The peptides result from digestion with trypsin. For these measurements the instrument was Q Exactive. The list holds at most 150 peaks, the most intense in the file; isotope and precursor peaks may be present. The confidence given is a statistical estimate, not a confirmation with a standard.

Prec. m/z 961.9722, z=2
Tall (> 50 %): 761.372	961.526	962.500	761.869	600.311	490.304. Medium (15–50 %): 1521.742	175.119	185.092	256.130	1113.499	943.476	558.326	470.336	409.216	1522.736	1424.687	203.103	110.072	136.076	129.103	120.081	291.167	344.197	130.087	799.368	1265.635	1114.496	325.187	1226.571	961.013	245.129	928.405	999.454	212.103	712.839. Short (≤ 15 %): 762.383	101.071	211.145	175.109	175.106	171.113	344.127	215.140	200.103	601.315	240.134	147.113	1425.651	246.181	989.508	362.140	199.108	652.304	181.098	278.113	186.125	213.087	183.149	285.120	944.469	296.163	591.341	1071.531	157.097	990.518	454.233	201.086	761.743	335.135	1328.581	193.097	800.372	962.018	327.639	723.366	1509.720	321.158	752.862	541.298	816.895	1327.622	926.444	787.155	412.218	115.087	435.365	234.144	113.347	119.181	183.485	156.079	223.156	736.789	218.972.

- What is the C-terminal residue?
  Arginine (R).

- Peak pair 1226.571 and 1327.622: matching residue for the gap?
  The observed gap, 101.051, agrees with the residue mass of threonine (T), 101.048.

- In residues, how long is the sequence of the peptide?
  It has 17 residues.

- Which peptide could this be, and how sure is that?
  1) TTAQPPTLNAEFQDAYR: 90%

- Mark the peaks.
  101.071 imm Q
120.081 imm F
136.076 imm Y
171.113 internal PT-CO
175.109 a2
175.119 y1
181.098 internal PT-H2O
185.092 b2-H2O
199.108 internal PT
200.103 internal AQ
201.086 internal AE
203.103 b2
215.140 internal TL
256.130 b3-H2O
296.163 internal PPT
321.158 y2-NH3
409.216 y3
652.304 y5
712.839 y12(2+)
752.862 y13-NH3(2+)
761.372 y13(2+)
761.869 y13(2+) M+1
799.368 y6
800.372 y6 M+1
816.895 y14-NH3(2+)
928.405 y7
999.454 y8
1113.499 y9
1114.496 y9 M+1
1226.571 y10
1327.622 y11
1424.687 y12
1521.742 y13
1522.736 y13 M+1

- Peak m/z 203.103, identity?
  At m/z 203.103: b2, corresponding to the first 2 residues (TT), charge 1+.

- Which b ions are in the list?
  b2.

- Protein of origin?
  BSD domain-containing protein (NCU03906, F5H9U3), residues 26 to 42.

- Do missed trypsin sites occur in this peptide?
  No site was missed.